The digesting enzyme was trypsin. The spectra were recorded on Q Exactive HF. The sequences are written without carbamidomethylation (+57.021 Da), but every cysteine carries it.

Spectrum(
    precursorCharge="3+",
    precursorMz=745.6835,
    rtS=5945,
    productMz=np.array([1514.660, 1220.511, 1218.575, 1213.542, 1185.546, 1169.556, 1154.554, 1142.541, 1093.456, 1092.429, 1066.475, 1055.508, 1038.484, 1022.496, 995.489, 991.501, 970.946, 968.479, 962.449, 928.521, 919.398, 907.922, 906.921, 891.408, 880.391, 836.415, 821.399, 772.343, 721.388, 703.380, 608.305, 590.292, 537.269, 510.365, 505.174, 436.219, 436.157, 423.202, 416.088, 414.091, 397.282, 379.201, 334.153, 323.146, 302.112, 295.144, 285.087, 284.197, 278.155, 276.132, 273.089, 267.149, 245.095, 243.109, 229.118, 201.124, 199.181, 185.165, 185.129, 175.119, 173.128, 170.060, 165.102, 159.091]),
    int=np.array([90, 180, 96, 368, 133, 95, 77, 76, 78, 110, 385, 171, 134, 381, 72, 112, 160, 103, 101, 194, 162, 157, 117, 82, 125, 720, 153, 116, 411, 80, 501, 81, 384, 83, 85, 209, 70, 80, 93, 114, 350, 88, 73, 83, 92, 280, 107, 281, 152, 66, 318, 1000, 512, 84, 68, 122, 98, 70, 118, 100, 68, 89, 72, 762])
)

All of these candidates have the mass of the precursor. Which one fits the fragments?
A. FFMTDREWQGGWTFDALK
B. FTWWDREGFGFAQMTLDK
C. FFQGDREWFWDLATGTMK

C. Per candidate, the matched b and y ions number 2 for A, 1 for B and 17 for C.

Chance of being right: 0.99
Matched peaks: y2 (278.155), y3 (379.201), y4 (436.219), y5 (537.269), y6 (608.305), y7 (721.388), y8 (836.415), y9 (1022.496), y10 (1169.556), y15++ (906.921), y16++ (970.946), b2 (295.144), b3 (423.202), b7 (880.391), b8 (1066.475), b9 (1213.542), b11 (1514.660), y6-H2O (590.292), y7-H2O (703.380), b14-H2O++ (891.408), a2 (267.149), a8 (1038.484), a9 (1185.546), LA internal (185.129), DL-CO internal (201.124), DL internal (229.118), FQ internal (276.132), WD internal (302.112), WF internal (334.153), W immonium (159.091)